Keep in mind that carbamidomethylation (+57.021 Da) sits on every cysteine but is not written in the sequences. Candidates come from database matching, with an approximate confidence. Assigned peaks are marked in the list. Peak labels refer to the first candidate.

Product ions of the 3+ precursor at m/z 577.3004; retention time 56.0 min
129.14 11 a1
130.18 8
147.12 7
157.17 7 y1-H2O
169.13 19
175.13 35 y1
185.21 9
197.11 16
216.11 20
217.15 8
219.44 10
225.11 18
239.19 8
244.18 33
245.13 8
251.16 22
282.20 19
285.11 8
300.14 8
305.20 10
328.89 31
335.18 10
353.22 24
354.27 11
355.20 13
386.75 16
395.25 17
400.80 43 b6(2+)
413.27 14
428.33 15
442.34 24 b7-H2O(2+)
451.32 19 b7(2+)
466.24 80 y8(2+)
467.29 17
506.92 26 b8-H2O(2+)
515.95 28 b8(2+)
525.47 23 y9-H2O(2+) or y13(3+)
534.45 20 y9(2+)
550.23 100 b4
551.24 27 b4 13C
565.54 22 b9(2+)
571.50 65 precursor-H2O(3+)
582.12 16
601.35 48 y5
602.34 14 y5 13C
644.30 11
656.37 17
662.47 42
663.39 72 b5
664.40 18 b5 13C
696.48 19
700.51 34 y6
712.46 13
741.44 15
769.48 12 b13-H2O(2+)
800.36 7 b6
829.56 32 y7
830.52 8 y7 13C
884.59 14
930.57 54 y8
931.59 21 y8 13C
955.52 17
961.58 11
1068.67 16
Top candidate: RYDDLHTEVALLER, 0.99
Mods: none
Formula: C75H120N22O25
Share of listed intensity explained: 59%
Protein: Uncharacterized protein MSMEG_2731/MSMEI_2664 (MSMEG_2731, A0QVX6)
Location: 97-110
Protein's organism: Mycolicibacterium smegmatis
Precursor neutral mass: 1728.879 Da

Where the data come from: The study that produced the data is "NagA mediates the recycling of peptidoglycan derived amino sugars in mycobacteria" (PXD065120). Source species: Mycolicibacterium smegmatis. Sample conditions: material: whole cells; medium: Middlebrook 7H9; time: mid-exponential phase (OD600 0.8); genotype: nagA deletion mutant. The peptides come from proteins digested with trypsin. Data were collected on Orbitrap Fusion. Expect fragment mass errors of up to 0.5 m/z.